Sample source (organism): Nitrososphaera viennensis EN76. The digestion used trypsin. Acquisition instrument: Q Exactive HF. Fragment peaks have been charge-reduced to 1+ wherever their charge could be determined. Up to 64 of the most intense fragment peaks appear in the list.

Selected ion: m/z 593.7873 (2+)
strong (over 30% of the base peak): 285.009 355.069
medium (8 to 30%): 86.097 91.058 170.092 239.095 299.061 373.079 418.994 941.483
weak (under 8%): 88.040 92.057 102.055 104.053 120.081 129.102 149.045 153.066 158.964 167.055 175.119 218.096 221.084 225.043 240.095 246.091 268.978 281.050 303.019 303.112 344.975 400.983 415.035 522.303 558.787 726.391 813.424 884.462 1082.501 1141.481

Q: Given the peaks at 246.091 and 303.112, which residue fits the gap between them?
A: Between the peaks lies a gap of 57.021, matching glycine (G), for which the residue mass is 57.021.

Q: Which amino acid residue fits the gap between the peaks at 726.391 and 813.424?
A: Difference 87.033, in line with serine (S) (residue mass 87.032).

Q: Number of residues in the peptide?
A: 11 amino acid residues.

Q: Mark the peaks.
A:
y1 175.119
y4 522.303
y6 726.391
y7 813.424
y8 884.462
y9 941.483
b2 246.091
b3 303.112
a2 218.096
L/I immonium 86.097
M immonium 104.053
F immonium 120.081

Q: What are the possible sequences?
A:
1. NMGASGFSLFR (0.99)

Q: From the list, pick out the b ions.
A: b2 and b3.